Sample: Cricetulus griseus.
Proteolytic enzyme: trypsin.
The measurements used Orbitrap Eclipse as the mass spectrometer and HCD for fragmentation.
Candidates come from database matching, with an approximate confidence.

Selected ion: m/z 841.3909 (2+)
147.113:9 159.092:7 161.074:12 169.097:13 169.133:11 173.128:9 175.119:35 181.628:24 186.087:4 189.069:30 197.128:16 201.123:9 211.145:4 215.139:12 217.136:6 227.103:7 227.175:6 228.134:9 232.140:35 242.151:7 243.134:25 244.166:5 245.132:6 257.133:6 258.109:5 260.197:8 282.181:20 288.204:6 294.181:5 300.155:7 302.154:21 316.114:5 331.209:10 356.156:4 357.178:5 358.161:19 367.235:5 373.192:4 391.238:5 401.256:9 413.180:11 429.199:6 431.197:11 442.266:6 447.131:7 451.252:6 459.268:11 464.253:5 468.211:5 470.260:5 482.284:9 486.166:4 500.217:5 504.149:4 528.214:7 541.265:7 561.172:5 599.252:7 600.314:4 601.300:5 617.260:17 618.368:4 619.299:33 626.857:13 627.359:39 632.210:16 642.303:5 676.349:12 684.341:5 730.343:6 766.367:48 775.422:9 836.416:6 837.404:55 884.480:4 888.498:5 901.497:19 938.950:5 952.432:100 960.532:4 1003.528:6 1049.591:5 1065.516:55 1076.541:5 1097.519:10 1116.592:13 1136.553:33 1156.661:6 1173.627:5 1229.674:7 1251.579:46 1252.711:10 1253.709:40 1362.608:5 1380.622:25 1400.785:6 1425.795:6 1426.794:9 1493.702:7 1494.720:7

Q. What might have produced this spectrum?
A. GMLEDALDAFC(cam)QVGR, probability 0.99

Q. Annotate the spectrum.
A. 175.119 is y1 | 232.140 is y2 | 331.209 is y3 | 459.268 is y4 | 619.299 is y5 | 766.367 is y6 | 837.404 is y7 | 952.432 is y8 | 1065.516 is y9 | 1136.553 is y10 | 1251.579 is y11 | 1380.622 is y12 | 1493.702 is y13 | 189.069 is b2 | 302.154 is b3 | 431.197 is b4 | 617.260 is b6 | 730.343 is b7 | 468.211 is y8-NH3++ | 1362.608 is y12-H2O | 528.214 is b5-H2O | 599.252 is b6-H2O | 161.074 is a2 | 215.139 is int. LE-CO | 217.136 is int. ML-CO | 243.134 is int. LE | 245.132 is int. ML | 300.155 is int. DAL | 316.114 is int. EDA | 358.161 is int. LED | 429.199 is int. LEDA
Apparently also in the isolation window: GGLELGDAGAAGQPVLTNPWNIMIK [z=3] - 147.113 is y1 | 228.134 is b3 | 260.197 is y2 | 357.178 is b4 | 391.238 is y3 | 470.260 is b5 | 618.368 is y5 | 901.497 is y7 | 1097.519 is b13 | 1116.592 is y9 | 1229.674 is y10 | 1425.795 is y12